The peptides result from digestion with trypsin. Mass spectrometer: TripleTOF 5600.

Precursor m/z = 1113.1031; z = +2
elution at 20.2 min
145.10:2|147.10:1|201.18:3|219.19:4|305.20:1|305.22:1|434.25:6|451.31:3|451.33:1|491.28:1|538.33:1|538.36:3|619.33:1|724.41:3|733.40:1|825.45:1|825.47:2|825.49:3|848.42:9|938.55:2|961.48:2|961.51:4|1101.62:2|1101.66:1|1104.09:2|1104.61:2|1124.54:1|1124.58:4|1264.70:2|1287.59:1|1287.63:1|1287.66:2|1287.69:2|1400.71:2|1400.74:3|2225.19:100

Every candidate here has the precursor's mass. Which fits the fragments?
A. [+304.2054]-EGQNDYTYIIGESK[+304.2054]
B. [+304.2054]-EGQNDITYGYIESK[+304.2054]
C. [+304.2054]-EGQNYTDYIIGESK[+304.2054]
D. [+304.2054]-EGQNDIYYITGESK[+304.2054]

Selected: D, [+304.2054]-EGQNDIYYITGESK[+304.2054].

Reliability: high
Fragment annotation:
  434.25 b1
  451.31 y1
  491.28 b2
  538.36 y2
  619.33 b3
  724.41 y4
  825.47 y5
  848.42 b5
  938.55 y6
  961.48 b6
  1101.62 y7
  1104.09 precursor-H2O^2+
  1124.54 b7
  1264.70 y8
  1287.63 b8
  1400.71 b9